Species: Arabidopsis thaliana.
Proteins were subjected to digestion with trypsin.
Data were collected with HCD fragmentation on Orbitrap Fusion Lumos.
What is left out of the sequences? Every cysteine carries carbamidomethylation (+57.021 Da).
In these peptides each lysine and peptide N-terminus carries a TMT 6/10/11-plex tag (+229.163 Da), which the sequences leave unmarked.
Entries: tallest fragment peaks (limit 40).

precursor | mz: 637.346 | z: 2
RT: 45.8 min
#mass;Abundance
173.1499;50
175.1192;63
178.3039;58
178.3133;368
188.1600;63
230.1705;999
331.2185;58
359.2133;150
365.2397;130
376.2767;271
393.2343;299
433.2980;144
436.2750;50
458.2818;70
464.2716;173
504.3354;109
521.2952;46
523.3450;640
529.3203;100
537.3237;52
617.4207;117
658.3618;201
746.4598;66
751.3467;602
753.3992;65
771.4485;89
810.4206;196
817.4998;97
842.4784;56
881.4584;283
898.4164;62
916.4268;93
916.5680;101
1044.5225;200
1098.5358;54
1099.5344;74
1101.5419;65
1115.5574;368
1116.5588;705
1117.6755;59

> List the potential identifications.
1) YAGN[Deamidated]DFK (0.90)

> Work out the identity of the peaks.
230.1705 -> whole tag, 365.2397 -> a(1)+, 376.2767 -> y(1)+, 393.2343 -> b(1)+, 436.2750 -> a(2)+, 464.2716 -> b(2)+, 521.2952 -> b(3)+, 523.3450 -> y(2)+, 751.3467 -> b(5)+, 753.3992 -> y(4)+, 810.4206 -> y(5)+, 881.4584 -> y(6)+, 898.4164 -> b(6)+

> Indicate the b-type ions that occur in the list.
b1, b2, b3, b5 and b6.

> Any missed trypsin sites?
None were missed.